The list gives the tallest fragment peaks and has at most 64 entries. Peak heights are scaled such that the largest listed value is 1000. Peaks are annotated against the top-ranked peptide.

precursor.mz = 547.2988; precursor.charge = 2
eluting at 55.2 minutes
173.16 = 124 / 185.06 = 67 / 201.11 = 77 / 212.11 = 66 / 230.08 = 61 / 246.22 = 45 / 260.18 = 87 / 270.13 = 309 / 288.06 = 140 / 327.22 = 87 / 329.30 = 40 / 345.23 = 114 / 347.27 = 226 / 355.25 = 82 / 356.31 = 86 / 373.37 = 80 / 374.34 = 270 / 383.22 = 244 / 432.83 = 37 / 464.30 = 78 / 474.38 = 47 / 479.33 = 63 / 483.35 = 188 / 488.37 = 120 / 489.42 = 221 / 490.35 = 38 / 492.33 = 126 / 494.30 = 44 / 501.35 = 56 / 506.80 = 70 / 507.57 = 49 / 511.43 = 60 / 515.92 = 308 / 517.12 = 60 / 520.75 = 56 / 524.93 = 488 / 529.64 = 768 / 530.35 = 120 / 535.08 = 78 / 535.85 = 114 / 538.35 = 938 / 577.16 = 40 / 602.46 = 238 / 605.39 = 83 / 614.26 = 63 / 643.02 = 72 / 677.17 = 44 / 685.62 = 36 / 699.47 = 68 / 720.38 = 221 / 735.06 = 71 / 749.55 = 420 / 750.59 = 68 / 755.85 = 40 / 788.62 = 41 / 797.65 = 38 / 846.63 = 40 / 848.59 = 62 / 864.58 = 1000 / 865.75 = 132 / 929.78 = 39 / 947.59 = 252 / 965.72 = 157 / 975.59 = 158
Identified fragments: 246.22 is y2, 374.34 is y3, 489.42 is y4, 602.46 is y5, 749.55 is y6, 864.58 is y7, 432.83 is y7^2, 965.72 is y8, 483.35 is y8^2, 230.08 is b2, 345.23 is b3, 492.33 is b4, 605.39 is b5, 720.38 is b6, 848.59 is b7, 947.59 is b8, 356.31 is y3-H2O, 846.63 is y7-H2O, 212.11 is b2-H2O, 327.22 is b3-H2O, 464.30 is a4, 538.35 is precursor-H2O^2, 490.35 is y4 iso1, 750.59 is y6 iso1, 865.75 is y7 iso1
Ranked matches:
1. (+57.02)-ATDFIDKVK: 80%

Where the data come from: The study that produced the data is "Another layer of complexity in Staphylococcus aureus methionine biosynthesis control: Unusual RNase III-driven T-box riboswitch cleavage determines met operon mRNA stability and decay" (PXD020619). Sample from Staphylococcus aureus subsp. aureus str. Newman. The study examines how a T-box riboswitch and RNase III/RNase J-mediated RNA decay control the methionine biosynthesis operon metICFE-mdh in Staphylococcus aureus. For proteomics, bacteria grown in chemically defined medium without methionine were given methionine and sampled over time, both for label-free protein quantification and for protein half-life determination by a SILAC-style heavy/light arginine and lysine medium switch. The proteins were cleaved with trypsin. Frag. method: CID. Fragment masses are of low resolution, good to about 0.5 m/z.